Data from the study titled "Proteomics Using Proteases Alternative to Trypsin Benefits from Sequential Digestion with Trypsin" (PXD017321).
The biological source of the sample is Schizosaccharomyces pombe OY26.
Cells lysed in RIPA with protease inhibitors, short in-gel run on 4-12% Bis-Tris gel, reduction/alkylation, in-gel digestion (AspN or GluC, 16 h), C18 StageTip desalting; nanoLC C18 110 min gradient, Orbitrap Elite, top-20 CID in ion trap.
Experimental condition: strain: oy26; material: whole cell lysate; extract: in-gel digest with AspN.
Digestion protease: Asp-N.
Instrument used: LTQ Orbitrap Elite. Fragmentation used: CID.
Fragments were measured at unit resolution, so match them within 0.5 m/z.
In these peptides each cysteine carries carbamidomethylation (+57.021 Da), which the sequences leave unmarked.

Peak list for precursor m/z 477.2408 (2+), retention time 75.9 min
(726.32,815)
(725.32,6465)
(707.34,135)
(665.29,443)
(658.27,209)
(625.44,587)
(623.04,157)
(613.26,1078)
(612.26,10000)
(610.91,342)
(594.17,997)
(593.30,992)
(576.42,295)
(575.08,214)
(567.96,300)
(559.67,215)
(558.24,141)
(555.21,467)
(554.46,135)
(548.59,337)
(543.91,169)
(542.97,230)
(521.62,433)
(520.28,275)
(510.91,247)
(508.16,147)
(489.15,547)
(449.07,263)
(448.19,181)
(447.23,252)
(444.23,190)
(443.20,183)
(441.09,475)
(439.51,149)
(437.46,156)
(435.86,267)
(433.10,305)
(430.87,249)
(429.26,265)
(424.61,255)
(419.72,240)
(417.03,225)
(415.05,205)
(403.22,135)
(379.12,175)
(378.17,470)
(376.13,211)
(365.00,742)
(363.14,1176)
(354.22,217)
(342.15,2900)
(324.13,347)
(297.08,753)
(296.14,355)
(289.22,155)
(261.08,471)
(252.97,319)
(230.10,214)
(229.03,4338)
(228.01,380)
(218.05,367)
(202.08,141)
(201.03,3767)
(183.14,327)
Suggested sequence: DLLFSCAK (99%)
Formula: C42H68N10O13S; Monoisotopic mass: 952.4688 Da; Bond coverage: 5 of 7; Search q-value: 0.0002; Protein: Eukaryotic translation initiation factor 3 subunit I (sum1, P79083); Position in protein: 23-30; Taxon: Schizosaccharomyces pombe; Residues the ladder does not order: D1-L2, A7-K8
Fragment ions: 201.03: a_2 | 218.05: y_2 | 229.03: b_2 | 324.13: b_3-18 | 342.15: b_3 | 363.14: y_6(2+) | 378.17: y_3 | 447.23: y_4-18 | 489.15: b_4 | 594.17: y_5-18 | 612.26: y_5 | 613.26: y_5 isotope | 725.32: y_6 | 726.32: y_6 isotope